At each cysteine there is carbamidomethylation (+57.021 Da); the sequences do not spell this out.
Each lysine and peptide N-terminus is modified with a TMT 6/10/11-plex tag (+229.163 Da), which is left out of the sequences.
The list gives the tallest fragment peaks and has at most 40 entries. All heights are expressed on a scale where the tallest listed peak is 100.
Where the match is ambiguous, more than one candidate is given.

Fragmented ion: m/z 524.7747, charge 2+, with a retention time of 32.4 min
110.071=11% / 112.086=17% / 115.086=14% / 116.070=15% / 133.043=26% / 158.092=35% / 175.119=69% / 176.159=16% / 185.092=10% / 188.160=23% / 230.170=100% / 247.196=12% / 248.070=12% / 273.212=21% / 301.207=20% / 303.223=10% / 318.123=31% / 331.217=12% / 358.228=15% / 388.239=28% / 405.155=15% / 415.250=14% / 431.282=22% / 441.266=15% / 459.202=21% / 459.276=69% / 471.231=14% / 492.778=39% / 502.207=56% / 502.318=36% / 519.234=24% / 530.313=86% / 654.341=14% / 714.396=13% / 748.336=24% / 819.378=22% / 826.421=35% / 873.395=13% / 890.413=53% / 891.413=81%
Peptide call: AGTAPSCR
Certainty: firm
Other contenders: none close
Molecular formula: C39[13C]4H74N13[15N]O14S; Theoretical neutral mass: 1047.5334 Da; Share of listed intensity explained: 62%; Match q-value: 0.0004; Source protein: Coronin-7 (CORO7, P57737); Location: 28-35; Protein's organism: Homo sapiens; Stretches of unproven order: P5-S6
Peaks accounted for: 175.119 y(1) +R, 519.234 y(4) +PSC, 748.336 y(7) +GTA, 301.207 b(1) +A, 358.228 b(2) +G, 459.276 b(3) +T, 530.313 b(4) +A, 714.396 b(6) +PS, 158.092 y(1)-17, 318.123 y(2)-17, 405.155 y(3)-17, 502.207 y(4)-17, 441.266 b(3)-18, 273.212 a(1), 431.282 a(3), 502.318 a(4), 185.092 int(PS), 248.070 int(SC), 112.086 imm. R-17, 133.043 imm. C(cam), 230.170 intact tag

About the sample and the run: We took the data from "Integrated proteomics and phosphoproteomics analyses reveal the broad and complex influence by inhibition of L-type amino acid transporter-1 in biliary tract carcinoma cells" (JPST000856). Sample from Homo sapiens. Conditions of this sample: strain: KKU-213; material: biliary tract cancer cells; extract: whole proteome. The peptides result from digestion with trypsin. Recorded on Q Exactive.